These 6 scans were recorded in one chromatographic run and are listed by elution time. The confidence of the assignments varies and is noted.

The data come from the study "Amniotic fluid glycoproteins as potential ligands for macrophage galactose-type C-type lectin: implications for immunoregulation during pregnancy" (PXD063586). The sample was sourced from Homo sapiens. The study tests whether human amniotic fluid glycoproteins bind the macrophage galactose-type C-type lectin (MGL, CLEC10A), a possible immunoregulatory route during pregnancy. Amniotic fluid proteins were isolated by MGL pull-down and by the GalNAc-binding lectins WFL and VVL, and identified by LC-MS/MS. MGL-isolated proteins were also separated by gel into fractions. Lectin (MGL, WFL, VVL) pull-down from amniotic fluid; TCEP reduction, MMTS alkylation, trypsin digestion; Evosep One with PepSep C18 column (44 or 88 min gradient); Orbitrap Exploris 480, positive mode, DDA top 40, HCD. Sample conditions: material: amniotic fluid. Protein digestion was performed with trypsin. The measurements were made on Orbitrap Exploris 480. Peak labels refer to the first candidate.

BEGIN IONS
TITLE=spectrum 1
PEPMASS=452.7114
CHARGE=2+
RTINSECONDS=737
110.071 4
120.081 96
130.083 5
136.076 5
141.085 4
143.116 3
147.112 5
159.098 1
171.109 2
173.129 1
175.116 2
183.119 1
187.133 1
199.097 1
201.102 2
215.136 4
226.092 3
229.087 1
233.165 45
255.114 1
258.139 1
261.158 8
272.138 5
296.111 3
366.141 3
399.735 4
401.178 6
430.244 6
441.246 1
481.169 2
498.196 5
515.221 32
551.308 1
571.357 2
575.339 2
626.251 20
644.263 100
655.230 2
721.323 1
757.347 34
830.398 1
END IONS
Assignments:
m/z 175.116: y1
m/z 272.138: y2
m/z 401.178: y3
m/z 515.221: y4
m/z 644.263: y5
m/z 757.347: y6
m/z 261.158: b2
m/z 498.196: y4-NH3
m/z 626.251: y5-H2O
m/z 233.165: a2
m/z 120.081: Imm-F
Sequence: FLENED[-18.0106]R
Conf.: highly likely, 85%
Mods: dehydration on D6 | Bond coverage: 6 of 6 | Species: Homo sapiens | Neutral mass: 903.408 Da

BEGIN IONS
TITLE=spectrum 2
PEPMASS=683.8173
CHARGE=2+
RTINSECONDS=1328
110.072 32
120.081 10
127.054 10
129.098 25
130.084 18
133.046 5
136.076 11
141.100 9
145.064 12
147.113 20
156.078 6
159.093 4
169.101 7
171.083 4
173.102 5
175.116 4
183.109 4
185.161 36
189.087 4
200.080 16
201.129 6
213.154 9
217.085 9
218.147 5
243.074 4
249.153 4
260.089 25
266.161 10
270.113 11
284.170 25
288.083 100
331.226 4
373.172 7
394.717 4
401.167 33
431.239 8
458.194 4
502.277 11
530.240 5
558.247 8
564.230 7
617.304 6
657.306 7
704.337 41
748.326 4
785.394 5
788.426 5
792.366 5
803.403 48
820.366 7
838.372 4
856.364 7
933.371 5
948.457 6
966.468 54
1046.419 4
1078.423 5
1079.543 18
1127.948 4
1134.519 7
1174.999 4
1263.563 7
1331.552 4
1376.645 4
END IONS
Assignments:
m/z 147.113: y1
m/z 284.170: y2
m/z 431.239: y3
m/z 502.277: y4
m/z 617.304: y5
m/z 704.337: y6
m/z 803.403: y7
m/z 966.468: y8
m/z 1079.543: y9
m/z 288.083: b2
m/z 401.167: b3
m/z 564.230: b4
m/z 130.084: y1-NH3
m/z 266.161: y2-H2O
m/z 785.394: y7-H2O
m/z 948.457: y8-H2O
m/z 260.089: a2
m/z 373.172: a3
m/z 110.072: Imm-H
m/z 120.081: Imm-F
m/z 136.076: Imm-Y
Sequence: [+57.0215]-DDLYVSDAFHK
Conf.: about even, 60%
Other contenders: DD[+57.0215]LYVSDAFHK, less likely, 5%; D[+57.0215]DLYVSDAFHK, less likely, 5%
Neutral mass: 1365.620 Da

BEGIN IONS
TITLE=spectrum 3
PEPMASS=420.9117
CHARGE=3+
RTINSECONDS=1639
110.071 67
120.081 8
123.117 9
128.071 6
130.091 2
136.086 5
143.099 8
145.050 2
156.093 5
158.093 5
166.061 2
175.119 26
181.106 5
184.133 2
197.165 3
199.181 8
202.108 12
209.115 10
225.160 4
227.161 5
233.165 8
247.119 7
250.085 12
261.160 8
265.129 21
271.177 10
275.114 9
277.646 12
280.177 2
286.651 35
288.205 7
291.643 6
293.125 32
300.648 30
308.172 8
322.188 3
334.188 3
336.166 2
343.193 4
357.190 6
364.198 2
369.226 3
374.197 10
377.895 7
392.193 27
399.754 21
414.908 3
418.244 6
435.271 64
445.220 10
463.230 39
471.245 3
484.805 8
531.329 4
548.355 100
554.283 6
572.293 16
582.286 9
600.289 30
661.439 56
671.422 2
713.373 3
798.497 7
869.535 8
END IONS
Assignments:
m/z 175.119: y1
m/z 288.205: y2
m/z 435.271: y3
m/z 548.355: y4
m/z 661.439: y5
m/z 798.497: y6
m/z 399.754: y6²⁺
m/z 869.535: y7
m/z 484.805: y8²⁺
m/z 369.226: y9³⁺
m/z 293.125: b2
m/z 392.193: b3
m/z 463.230: b4
m/z 600.289: b5
m/z 300.648: b5²⁺
m/z 713.373: b6
m/z 357.190: b6²⁺
m/z 158.093: y1-NH3
m/z 271.177: y2-NH3
m/z 418.244: y3-NH3
m/z 531.329: y4-NH3
m/z 275.114: b2-H2O
m/z 445.220: b4-H2O
m/z 291.643: b5-H2O²⁺
m/z 128.071: a1
m/z 265.129: a2
m/z 364.198: a3
m/z 572.293: a5
m/z 414.908: p-H2O³⁺
m/z 233.165: internal LF-CO
m/z 261.160: internal LF
m/z 308.172: internal HVA
m/z 322.188: internal AHL
m/z 110.071: Imm-H
m/z 120.081: Imm-F
Sequence: [+26.0157]-EHVAHLLFLR
Conf.: highly likely, 85%
Mods: an acetaldehyde adduct on the N-terminus | Bond coverage: 9 of 9 | Species: Homo sapiens | Neutral mass: 1259.713 Da

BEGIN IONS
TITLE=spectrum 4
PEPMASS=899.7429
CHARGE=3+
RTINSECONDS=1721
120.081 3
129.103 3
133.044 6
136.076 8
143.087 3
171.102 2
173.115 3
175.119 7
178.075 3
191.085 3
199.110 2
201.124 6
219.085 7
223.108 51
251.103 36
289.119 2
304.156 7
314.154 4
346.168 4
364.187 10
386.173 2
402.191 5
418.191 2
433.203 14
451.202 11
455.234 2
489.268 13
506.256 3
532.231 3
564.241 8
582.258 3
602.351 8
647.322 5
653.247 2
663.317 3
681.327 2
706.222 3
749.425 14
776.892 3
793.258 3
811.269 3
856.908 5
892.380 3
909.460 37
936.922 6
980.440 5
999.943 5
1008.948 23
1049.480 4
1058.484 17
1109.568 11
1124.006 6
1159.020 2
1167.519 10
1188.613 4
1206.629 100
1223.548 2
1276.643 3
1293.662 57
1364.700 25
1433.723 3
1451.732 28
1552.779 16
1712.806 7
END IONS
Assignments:
m/z 175.119: y1
m/z 749.425: y5
m/z 909.460: y6
m/z 455.234: y6²⁺
m/z 1109.568: y8
m/z 1206.629: y9
m/z 1293.662: y10
m/z 1364.700: y11
m/z 1451.732: y12
m/z 1552.779: y13
m/z 776.892: y13²⁺
m/z 1712.806: y14
m/z 856.908: y14²⁺
m/z 936.922: y15²⁺
m/z 980.440: y16²⁺
m/z 1008.948: y17²⁺
m/z 1058.484: y18²⁺
m/z 1124.006: y19²⁺
m/z 1167.519: y20²⁺
m/z 251.103: b2
m/z 364.187: b3
m/z 582.258: b5
m/z 681.327: b6
m/z 1188.613: y9-H2O
m/z 1276.643: y10-NH3
m/z 1433.723: y12-H2O
m/z 999.943: y17-H2O²⁺
m/z 1049.480: y18-H2O²⁺
m/z 663.317: b6-H2O
m/z 223.108: a2
m/z 199.110: internal PT
m/z 201.124: internal LS
m/z 120.081: Imm-F
m/z 133.044: Imm-C(cam)
m/z 136.076: Imm-Y
Sequence: SYLSMVGSC[+57.0215]C[+57.0215]TSASPTVC[+57.0215]FLK[+57.0215]ER
Conf.: more likely than not, 70%
Neutral mass: 2696.207 Da

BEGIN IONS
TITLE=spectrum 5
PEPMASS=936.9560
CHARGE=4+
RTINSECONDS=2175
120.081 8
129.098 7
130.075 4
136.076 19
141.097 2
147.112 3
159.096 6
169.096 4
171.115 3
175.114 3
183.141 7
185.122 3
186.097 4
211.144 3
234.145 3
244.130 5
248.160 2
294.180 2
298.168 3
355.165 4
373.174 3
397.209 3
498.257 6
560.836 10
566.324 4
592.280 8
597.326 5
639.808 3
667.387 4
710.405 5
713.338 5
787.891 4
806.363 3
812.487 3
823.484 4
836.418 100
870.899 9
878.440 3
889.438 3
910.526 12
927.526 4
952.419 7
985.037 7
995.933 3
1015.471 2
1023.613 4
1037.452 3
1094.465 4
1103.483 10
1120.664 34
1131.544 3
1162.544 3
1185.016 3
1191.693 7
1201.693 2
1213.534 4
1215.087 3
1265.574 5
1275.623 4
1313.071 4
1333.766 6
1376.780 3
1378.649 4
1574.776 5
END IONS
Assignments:
m/z 147.112: y1
m/z 248.160: y2
m/z 498.257: y4
m/z 597.326: y5
m/z 710.405: y6
m/z 823.484: y7
m/z 910.526: y8
m/z 1023.613: y9
m/z 1120.664: y10
m/z 560.836: y10²⁺
m/z 1191.693: y11
m/z 1376.780: y13
m/z 244.130: b2
m/z 889.438: b7
m/z 1131.544: b9
m/z 639.808: b10²⁺
m/z 713.338: b11²⁺
m/z 806.363: b12²⁺
m/z 870.899: b13²⁺
m/z 952.419: b14²⁺
m/z 995.933: b15²⁺
m/z 1103.483: b17²⁺
m/z 1185.016: b18²⁺
m/z 1213.534: b19²⁺
m/z 1313.071: b21²⁺
m/z 1037.452: b16-H2O²⁺
m/z 1094.465: b17-H2O²⁺
m/z 169.096: internal AP
m/z 211.144: internal PL
m/z 120.081: Imm-F
m/z 136.076: Imm-Y
Sequence: KDPK[+57.0215]EYANQFM[+15.9949]WEYSTNYGQAPLSLLVSYTK
Conf.: about even, 45%
Other contenders: KDPKE[+57.0215]YANQFM[+15.9949]WEYSTNYGQAPLSLLVSYTK, less likely, 15%; K[+57.0215]DPKEYANQFM[+15.9949]WEYSTNYGQAPLSLLVSYTK, less likely, 5%
Neutral mass: 3743.795 Da

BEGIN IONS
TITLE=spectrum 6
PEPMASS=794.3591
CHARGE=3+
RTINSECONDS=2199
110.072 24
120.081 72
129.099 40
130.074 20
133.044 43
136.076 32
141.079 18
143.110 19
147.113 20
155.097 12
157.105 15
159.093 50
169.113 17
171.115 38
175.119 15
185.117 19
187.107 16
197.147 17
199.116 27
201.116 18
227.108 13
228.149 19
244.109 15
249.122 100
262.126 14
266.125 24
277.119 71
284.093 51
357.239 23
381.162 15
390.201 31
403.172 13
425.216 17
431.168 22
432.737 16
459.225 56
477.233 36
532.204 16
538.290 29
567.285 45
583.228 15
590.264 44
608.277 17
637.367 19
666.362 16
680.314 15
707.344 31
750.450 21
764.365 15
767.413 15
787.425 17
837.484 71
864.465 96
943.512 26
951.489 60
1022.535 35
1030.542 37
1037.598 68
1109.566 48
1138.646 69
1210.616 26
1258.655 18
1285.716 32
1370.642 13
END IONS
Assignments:
m/z 147.113: y1
m/z 666.362: y5
m/z 767.413: y6
m/z 864.465: y7
m/z 432.737: y7²⁺
m/z 951.489: y8
m/z 1022.535: y9
m/z 1109.566: y10
m/z 1210.616: y11
m/z 1370.642: y12
m/z 277.119: b2
m/z 390.201: b3
m/z 477.233: b4
m/z 608.277: b5
m/z 707.344: b6
m/z 764.365: b7
m/z 459.225: b4-H2O
m/z 590.264: b5-H2O
m/z 249.122: a2
m/z 120.081: Imm-F
m/z 133.044: Imm-C(cam)
m/z 136.076: Imm-Y
Sequence: [+26.0157]-SYLSMVGSC[+57.0215]C[+57.0215]TSASPTVC[+57.0215]FLK
Conf.: highly likely, 85%
Mods: an acetaldehyde adduct on the N-terminus, carbamidomethylation on C9, carbamidomethylation on C10 and carbamidomethylation on C18 | Bond coverage: 15 of 20 | Species: Homo sapiens | Neutral mass: 2380.055 Da